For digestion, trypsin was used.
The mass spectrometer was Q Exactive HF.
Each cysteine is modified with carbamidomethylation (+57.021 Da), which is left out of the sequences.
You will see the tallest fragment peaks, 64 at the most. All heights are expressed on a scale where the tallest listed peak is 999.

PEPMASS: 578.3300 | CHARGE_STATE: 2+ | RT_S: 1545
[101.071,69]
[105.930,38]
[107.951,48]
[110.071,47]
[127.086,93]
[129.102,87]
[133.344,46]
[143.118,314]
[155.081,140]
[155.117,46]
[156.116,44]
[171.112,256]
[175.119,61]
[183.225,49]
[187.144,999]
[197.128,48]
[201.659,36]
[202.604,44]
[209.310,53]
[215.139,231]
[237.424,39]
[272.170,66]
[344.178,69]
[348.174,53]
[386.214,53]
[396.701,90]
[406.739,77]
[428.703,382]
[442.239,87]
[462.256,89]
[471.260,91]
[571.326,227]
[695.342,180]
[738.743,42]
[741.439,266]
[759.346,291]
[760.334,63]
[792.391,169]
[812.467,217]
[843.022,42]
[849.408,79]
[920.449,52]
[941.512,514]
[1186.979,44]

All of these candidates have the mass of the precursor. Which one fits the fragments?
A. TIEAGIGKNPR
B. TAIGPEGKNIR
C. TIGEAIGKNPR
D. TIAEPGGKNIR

Choice A (TIEAGIGKNPR).

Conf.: 0.99
Marked peaks: a2 187.144, y9 941.512, int(GI-CO) 143.118, y7 741.439, int(GI) 171.112, b2 215.139, y5 571.326, y8 812.467, y9++ 471.260, y9-H2O++ 462.256, y8++ 406.739, b3 344.178, y2 272.170, y1 175.119, y3 386.214, b2-H2O 197.128